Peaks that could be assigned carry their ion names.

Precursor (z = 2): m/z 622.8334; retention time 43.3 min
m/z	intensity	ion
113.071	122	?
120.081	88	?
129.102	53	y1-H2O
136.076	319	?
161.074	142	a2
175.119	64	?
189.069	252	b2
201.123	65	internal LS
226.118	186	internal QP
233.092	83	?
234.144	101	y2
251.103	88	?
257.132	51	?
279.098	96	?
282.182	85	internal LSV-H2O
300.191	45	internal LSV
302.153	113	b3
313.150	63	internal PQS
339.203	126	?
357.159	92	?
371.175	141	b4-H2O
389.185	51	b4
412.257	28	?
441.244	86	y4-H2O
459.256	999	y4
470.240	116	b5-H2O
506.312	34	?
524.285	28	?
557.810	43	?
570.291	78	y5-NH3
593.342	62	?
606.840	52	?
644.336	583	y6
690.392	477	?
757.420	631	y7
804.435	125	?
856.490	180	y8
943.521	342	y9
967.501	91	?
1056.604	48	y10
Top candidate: GMLSVLGQPQSK, 90%
Theoretical neutral mass: 1243.6595 Da | Backbone bonds with an ion: 7 of 11 | From protein: Malonyl-CoA-acyl carrier protein transacylase, mitochondrial (MCAT, Q8IVS2) | Species: Homo sapiens | Measured neutral mass: 1243.652 Da | Residues whose order the peaks leave open: G1-M2, G7-Q8, P9-Q10, S11-K12

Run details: Sample origin: Homo sapiens. For these spectra the fragmentation method was HCD.